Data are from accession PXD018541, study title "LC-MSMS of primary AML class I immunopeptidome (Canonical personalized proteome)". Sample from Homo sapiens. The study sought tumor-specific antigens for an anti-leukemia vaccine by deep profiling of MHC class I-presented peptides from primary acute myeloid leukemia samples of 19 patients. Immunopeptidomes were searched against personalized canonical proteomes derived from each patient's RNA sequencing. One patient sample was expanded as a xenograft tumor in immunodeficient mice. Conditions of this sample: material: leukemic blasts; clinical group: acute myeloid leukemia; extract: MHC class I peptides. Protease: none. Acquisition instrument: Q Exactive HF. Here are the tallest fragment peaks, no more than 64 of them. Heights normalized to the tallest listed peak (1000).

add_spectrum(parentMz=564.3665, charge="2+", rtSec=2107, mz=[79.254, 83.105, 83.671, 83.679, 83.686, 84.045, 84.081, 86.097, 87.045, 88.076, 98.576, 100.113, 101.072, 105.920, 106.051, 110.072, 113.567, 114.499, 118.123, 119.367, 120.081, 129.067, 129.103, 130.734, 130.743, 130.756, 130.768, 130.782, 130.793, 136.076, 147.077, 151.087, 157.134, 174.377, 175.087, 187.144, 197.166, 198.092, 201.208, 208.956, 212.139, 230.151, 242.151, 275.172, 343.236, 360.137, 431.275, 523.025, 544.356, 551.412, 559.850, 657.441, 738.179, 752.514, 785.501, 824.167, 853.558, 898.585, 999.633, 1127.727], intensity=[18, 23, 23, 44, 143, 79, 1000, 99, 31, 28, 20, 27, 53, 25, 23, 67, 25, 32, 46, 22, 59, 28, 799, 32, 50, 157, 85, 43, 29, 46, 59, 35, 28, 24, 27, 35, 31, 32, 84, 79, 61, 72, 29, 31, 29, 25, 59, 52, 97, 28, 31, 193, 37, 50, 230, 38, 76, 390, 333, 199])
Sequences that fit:
1. KTLQLLRKQ, near certain, 99%
Mods: none
Precursor mass error: -0.2 ppm
Backbone bonds with an ion: 8 of 8
Fragment ions: 84.045 is immonium Q-NH3 | 84.081 is immonium K-NH3 | 86.097 is immonium L/I | 101.072 is immonium Q | 129.067 is y(1)-H2O | 147.077 is y(1) | 212.139 is b(2)-H2O | 230.151 is b(2) | 275.172 is y(2) | 343.236 is b(3) | 431.275 is y(3) | 544.356 is y(4) | 657.441 is y(5) | 785.501 is y(6) | 853.558 is b(7) | 898.585 is y(7) | 999.633 is y(8) | 1127.727 is prec